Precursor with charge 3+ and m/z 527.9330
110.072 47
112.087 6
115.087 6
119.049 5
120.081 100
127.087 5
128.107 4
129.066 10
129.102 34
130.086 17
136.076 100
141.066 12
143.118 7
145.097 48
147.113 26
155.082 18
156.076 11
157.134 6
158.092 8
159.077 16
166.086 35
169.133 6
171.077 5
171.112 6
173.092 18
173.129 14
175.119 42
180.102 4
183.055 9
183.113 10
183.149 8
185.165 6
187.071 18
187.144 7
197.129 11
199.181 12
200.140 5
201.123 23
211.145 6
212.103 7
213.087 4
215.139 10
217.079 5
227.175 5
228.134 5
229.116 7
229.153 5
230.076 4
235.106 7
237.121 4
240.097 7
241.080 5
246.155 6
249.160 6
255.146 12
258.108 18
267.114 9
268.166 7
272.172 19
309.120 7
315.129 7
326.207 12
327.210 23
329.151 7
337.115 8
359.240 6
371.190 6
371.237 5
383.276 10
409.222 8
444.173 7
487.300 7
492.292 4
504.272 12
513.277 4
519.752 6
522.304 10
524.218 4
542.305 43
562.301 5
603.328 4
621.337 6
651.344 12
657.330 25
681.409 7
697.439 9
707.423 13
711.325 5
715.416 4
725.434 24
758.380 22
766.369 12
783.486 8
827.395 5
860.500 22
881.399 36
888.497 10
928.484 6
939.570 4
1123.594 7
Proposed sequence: GEQEIPGLTDGNVPR
Match confidence: very strong, 99%
PTMs: none | Molecular formula: C66H108N20O25 | Mass error: -1.4 ppm | Backbone bonds with an ion: 12 of 14 | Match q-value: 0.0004 | Observed mass: 1580.777 Da
Labelled peaks: 175.119 y1 | 272.172 y2 | 371.237 y3 | 542.305 y5 | 657.330 y6 | 758.380 y7 | 928.484 y9 | 513.277 y10^2+ | 187.071 b2 | 315.129 b3 | 444.173 b4 | 711.325 b7 | 158.092 y1-17 | 255.146 y2-17 | 504.272 y10-18^2+ | 159.077 a2 | 112.087 R-17 immonium

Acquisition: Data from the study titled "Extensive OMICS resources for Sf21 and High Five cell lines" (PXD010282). The study's record names Spodoptera frugiperda and Trichoplusia ni. Sample details: strain: Sf21; material: cells; extract: tryptic peptides, high pH reversed-phase prefractionated; method: MaxQuant Andromeda peak list, HCD FTMS. The proteins were cleaved with trypsin. These are deconvoluted peaks, so an ion of higher charge, the precursor included, can appear at its 1+ m/z.